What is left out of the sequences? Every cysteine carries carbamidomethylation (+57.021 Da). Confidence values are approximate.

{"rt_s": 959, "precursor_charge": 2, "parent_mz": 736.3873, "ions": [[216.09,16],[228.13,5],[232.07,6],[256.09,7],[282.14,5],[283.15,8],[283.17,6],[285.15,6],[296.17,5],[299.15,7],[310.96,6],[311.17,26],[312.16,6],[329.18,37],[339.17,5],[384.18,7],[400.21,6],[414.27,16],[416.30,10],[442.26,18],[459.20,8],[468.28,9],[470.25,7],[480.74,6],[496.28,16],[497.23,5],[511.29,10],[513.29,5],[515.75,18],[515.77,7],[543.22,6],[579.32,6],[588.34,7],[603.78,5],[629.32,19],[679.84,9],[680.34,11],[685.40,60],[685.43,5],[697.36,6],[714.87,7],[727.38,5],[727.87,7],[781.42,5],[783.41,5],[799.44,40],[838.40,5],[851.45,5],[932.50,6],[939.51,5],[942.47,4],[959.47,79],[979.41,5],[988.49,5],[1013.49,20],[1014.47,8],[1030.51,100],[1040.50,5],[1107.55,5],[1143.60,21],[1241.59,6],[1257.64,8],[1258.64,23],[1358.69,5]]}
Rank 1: LTNIACNPGDKLR (prob. 99%)
Calculated mass: 1470.7613 Da | Matched intensity: 72% | Bonds covered: 9 of 12 | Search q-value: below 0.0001 | Neutral mass: 1470.760 Da | Order not fixed by the main ion series: G9-D10, K11-R13
Labelled peaks: 416.30 y3, 588.34 y5, 685.40 y6, 799.44 y7, 959.47 y8, 1030.51 y9, 515.75 y9²⁺, 1143.60 y10, 1257.64 y11, 629.32 y11²⁺, 1358.69 y12, 679.84 y12²⁺, 329.18 b3, 442.26 b4, 781.42 y7-H2O, 1013.49 y9-NH3, 311.17 b3-H2O, 312.16 b3-NH3, 496.28 b5-NH3, 414.27 a4, 727.38 prec-H2O²⁺, 727.87 prec-NH3²⁺, 216.09 int TN, 228.13 int NI, 459.20 int NIAC, 511.29 int PGDKL, 680.34 y12²⁺ M+1

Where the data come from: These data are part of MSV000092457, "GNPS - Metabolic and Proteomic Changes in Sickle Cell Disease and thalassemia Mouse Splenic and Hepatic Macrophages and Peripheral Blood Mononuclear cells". Taxonomy: Mus musculus. Cleavage enzyme: trypsin. Tandem mass spectra were obtained on timsTOF Pro 2.